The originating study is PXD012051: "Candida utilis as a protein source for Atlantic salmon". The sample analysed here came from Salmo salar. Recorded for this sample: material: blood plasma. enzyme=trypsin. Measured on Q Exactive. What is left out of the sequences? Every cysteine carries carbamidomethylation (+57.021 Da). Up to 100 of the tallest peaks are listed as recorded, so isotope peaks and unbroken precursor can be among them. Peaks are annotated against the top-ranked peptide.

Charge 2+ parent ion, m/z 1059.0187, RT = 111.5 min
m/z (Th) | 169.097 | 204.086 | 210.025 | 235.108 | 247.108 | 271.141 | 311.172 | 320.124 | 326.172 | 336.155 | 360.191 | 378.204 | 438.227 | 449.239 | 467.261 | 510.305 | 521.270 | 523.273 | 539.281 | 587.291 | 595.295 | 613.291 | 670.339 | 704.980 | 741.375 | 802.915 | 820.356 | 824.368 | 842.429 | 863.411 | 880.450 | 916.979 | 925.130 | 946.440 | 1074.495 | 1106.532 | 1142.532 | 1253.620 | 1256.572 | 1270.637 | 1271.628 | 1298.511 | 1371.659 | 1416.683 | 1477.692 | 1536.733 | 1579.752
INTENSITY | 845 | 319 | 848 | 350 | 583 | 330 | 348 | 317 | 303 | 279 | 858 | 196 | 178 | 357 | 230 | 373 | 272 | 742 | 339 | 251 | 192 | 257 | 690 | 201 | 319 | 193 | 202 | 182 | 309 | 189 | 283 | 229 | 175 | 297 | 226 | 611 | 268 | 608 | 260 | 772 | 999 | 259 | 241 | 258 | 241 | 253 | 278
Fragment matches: [(523.273, "y5"), (670.339, "y6"), (741.375, "y7"), (842.429, "y8"), (1106.532, "y10"), (1253.620, "y11"), (1416.683, "y12"), (1579.752, "y13"), (169.097, "b2"), (521.270, "b6-NH3"), (271.141, "internal-VNG"), (311.172, "internal-PVN"), (336.155, "internal-YTA"), (467.261, "internal-PVNGV")]
Rank 1: APVNGVYYFTYTAFTTSSK [99%]
PTMs: none
Precursor mass error: +3.6 ppm
Matched intensity: 35%
Backbone bonds with an ion: 9 of 18
Observed mass: 2116.023 Da
Order not shown by the fragments: A1-P2, V3-V6, T10-Y11, T15-K19